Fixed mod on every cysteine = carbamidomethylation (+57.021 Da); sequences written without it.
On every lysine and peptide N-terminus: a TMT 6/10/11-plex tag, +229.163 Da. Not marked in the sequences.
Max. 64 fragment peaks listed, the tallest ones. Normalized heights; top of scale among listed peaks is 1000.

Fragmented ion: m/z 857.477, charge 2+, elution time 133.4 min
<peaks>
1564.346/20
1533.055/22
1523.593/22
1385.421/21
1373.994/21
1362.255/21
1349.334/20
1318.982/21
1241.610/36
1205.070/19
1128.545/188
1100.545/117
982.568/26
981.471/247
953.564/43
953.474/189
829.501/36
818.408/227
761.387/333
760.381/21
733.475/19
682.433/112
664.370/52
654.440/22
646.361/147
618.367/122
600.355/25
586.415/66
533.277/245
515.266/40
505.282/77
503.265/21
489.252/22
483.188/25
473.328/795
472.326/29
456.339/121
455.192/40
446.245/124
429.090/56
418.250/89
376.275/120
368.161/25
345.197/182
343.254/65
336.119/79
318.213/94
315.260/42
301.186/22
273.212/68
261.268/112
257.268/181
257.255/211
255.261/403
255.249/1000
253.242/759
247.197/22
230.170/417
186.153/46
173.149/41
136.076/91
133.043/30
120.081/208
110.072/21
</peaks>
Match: DTSLN[Deamidated]GYFIPK
ID confidence: 99%
Next best: none close
Theoretical neutral mass: 1712.9391 Da
Cleavages seen: 10 of 10
Labelled peaks:
y1: 376.275
y2: 473.328
y3: 586.415
y4: 733.475
y6: 953.564
b1: 345.197
b2: 446.245
b3: 533.277
b4: 646.361
b5: 761.387
b6: 818.408
b7: 981.471
b8: 1128.545
b3-H2O: 515.266
a2: 418.250
a3: 505.282
a4: 618.367
a7: 953.474
a8: 1100.545
int(N[Deamidated]GY): 336.119
int(GYF): 368.161
int(N[Deamidated]GYF): 483.188
Imm-F: 120.081
Imm-Y: 136.076
tag ion: 230.170

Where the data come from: This one is from Cyprinodon variegatus. Sample conditions: run type: fraction series; material: liver; sex: male; TMT mix: 5 ethinyl estradiol 100 ng/L pools and 5 solvent control (DMSO) pools; time: 7 days exposure. Digestion of the proteins employed trypsin. The experiment used LTQ Orbitrap Elite as its mass spectrometer.